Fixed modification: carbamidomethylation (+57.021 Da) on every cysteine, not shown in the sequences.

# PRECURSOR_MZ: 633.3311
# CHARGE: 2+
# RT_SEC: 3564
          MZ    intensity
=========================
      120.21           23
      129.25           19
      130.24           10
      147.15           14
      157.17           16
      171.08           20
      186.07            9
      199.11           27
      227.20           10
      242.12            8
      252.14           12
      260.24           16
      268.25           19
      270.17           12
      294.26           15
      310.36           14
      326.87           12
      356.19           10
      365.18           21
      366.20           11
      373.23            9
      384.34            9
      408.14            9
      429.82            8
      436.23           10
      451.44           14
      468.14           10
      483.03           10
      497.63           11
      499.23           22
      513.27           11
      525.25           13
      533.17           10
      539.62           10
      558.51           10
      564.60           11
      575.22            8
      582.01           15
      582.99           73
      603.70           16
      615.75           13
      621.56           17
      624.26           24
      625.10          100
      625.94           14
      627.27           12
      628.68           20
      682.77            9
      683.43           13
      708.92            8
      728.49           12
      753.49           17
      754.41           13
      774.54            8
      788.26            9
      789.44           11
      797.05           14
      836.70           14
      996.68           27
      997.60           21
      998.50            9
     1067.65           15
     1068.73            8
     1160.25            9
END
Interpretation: TPANEAFVAAFK
Match confidence: 0.99
Other candidates: nothing close
PTMs: none; Monoisotopic mass: 1264.6452 Da; Mass error: +1.9 ppm; Intensity explained: 40%; Backbone bonds with an ion: 9 of 11; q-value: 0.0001; Observed mass: 1264.648 Da; Stretches of unproven order: A6-V8
Identified fragments:
* 120.21 = immonium F
* 129.25 = y1-H2O
* 147.15 = y1
* 171.08 = a2
* 199.11 = b2
* 242.12 = a3
* 252.14 = b3-H2O
* 270.17 = b3
* 294.26 = y2
* 356.19 = a4
* 365.18 = y3
* 384.34 = b4
* 436.23 = y4
* 513.27 = b5
* 582.99 = y11^2
* 624.26 = p-H2O^2
* 753.49 = y7
* 996.68 = y9
* 997.60 = y9 iso1
* 1067.65 = y10
* 1068.73 = y10 iso1

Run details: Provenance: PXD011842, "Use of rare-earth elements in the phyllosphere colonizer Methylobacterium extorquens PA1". The sample derives from Methylorubrum extorquens PA1. Enzyme: trypsin. Fragmentation: HCD; instrument: Orbitrap Fusion. Fragment m/z values are accurate only to about 0.5.